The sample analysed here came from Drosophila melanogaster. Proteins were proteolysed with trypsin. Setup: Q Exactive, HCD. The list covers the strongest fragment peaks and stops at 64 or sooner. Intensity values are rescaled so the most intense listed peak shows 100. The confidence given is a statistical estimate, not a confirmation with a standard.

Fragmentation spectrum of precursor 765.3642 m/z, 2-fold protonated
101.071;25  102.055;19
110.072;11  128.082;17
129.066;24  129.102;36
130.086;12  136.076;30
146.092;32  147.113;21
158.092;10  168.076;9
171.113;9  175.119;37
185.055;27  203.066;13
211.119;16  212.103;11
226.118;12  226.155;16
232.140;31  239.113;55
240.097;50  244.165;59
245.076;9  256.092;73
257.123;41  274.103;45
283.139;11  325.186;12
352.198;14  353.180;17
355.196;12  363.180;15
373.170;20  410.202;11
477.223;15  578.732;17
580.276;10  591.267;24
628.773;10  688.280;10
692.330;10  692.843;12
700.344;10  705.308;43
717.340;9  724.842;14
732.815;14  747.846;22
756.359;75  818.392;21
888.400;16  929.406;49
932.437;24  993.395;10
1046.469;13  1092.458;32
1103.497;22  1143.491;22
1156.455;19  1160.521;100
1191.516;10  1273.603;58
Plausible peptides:
1. QQIGGNNLNNNMGR	99%
PTMs: none | Molecular formula: C59H100N24O22S | Intensity explained: 48% | Bonds covered: 12 of 13 | Protein match: Rasputin (rin, Q9NH72) | Position in protein: 591-604 | Species: Drosophila melanogaster | Precursor neutral mass: 1528.714 Da | Order not shown by the fragments: none
Fragment assignments:
101.071;25 [a1]  102.055;19 [n/a]
110.072;11 [n/a]  128.082;17 [n/a]
129.066;24 [n/a]  129.102;36 [n/a]
130.086;12 [n/a]  136.076;30 [n/a]
146.092;32 [n/a]  147.113;21 [n/a]
158.092;10 [y1-NH3]  168.076;9 [n/a]
171.113;9 [int(IG)]  175.119;37 [y1]
185.055;27 [n/a]  203.066;13 [n/a]
211.119;16 [n/a]  212.103;11 [n/a]
226.118;12 [n/a]  226.155;16 [n/a]
232.140;31 [y2]  239.113;55 [b2-H2O]
240.097;50 [b2-NH3]  244.165;59 [n/a]
245.076;9 [n/a]  256.092;73 [n/a]
257.123;41 [b2]  274.103;45 [n/a]
283.139;11 [n/a]  325.186;12 [n/a]
352.198;14 [b3-H2O]  353.180;17 [b3-NH3]
355.196;12 [n/a]  363.180;15 [y3]
373.170;20 [n/a]  410.202;11 [b4-NH3]
477.223;15 [y4]  578.732;17 [n/a]
580.276;10 [n/a]  591.267;24 [y5]
628.773;10 [n/a]  688.280;10 [y6-NH3]
692.330;10 [n/a]  692.843;12 [n/a]
700.344;10 [n/a]  705.308;43 [y6]
717.340;9 [n/a]  724.842;14 [n/a]
732.815;14 [n/a]  747.846;22 [n/a]
756.359;75 [parent-H2O^2]  818.392;21 [y7]
888.400;16 [n/a]  929.406;49 [n/a]
932.437;24 [y8]  993.395;10 [n/a]
1046.469;13 [y9]  1092.458;32 [n/a]
1103.497;22 [y10]  1143.491;22 [y11-NH3]
1156.455;19 [n/a]  1160.521;100 [y11]
1191.516;10 [n/a]  1273.603;58 [y12]